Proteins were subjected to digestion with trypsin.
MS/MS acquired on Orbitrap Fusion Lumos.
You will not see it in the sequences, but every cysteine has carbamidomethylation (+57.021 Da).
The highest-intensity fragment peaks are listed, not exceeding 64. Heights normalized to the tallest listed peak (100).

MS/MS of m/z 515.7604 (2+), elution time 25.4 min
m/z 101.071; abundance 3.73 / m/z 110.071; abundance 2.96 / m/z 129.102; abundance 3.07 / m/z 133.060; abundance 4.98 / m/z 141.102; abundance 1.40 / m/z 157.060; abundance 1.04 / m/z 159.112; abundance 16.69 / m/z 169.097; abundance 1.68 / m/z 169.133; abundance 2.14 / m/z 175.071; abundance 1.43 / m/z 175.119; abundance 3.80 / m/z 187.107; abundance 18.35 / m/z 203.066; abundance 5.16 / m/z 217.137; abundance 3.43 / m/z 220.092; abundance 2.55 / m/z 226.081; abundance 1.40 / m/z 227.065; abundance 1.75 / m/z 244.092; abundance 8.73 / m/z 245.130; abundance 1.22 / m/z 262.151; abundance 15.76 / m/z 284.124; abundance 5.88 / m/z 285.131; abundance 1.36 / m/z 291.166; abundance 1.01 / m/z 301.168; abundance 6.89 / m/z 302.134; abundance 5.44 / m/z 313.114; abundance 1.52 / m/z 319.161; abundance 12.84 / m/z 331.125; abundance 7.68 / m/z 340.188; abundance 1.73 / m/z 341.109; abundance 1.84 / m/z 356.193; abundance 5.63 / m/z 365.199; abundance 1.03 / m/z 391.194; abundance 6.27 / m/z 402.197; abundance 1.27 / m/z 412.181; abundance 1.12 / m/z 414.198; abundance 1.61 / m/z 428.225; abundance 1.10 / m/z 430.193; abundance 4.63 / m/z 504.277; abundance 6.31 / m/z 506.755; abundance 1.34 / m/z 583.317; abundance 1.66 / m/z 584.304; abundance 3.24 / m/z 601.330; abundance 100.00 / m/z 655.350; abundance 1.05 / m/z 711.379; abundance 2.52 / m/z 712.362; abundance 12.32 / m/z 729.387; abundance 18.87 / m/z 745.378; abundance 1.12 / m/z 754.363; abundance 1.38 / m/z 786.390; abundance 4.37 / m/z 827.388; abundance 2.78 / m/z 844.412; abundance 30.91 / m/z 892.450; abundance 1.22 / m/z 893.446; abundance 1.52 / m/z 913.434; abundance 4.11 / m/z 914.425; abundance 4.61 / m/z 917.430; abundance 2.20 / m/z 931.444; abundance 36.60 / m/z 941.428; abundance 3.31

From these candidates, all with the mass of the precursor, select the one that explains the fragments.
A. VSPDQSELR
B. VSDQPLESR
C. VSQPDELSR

Best fit: B
Matched fragment ions of the b and y series: 5 for A, 13 for B and 6 for C.

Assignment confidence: 0.99
Identified fragments: 101.071: imm(Q), 159.112: a2, 169.097: b2-H2O, 175.071: internal-SD-CO, 175.119: y1, 187.107: b2, 203.066: internal-SD, 244.092: internal-DQ, 262.151: y2, 284.124: b3-H2O, 301.168: y5^2, 302.134: b3, 313.114: internal-SDQ-H2O, 331.125: internal-SDQ, 340.188: internal-PLE, 356.193: y6-H2O^2, 365.199: y6^2, 391.194: y3, 402.197: a4, 412.181: b4-H2O, 414.198: y7-NH3^2, 430.193: b4, 504.277: y4, 506.755: prec-H2O^2, 583.317: y5-H2O, 584.304: y5-NH3, 601.330: y5, 711.379: y6-H2O, 712.362: y6-NH3, 729.387: y6, 827.388: y7-NH3, 844.412: y7, 913.434: y8-H2O, 914.425: y8-NH3, 931.444: y8